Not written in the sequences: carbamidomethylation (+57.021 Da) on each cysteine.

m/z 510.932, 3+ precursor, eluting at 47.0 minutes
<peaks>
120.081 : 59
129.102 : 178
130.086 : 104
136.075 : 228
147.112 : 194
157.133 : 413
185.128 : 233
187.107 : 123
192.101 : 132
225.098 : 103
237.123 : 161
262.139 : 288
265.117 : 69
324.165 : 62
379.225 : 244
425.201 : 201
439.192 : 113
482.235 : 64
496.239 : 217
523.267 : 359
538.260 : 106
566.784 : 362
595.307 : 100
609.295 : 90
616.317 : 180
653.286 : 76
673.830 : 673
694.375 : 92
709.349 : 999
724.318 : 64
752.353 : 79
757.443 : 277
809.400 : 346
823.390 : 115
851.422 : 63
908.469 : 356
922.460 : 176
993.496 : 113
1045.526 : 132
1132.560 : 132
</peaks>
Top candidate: IADVSHVDVVAYDK
Estimated confidence: near certain
PTMs: none | Chemical formula: C68H107N17O23 | Intensity explained: 77% | Cleavages seen: 13 of 13 | Protein's organism: Candida albicans | Order taken from the database: none
Peak assignments:
147.11 y_1+
262.14 y_2+
425.20 y_3+
496.24 y_4+
595.31 y_5+
694.38 y_6+
809.40 y_7+
908.47 y_8+
1045.53 y_9+
523.27 y_9++
1132.56 y_10+
566.78 y_10++
616.32 y_11++
673.83 y_12++
709.35 y_13++
185.13 b_2+
129.10 y_1-H2O+
130.09 y_1-NH3+
157.13 a_2+
187.11 VS internal
225.10 SH internal
324.17 VSH internal
439.19 DVSH internal
136.08 imm(Y)

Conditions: The sample derives from Candida albicans. Proteomic identification of proteins carried by extracellular vesicles isolated from 48-h biofilms of Candida albicans, used to study the vesicles' roles in caspofungin tolerance, biofilm detachment and proteolytic activity. The deposited run covers vesicles from strain SC5314. Recorded for this sample: strain: SC5314; material: biofilm-derived extracellular vesicles; medium: RPMI 1640 with HEPES; time: 48 h biofilm growth. Proteins were digested with trypsin. Recorded on Q Exactive HF.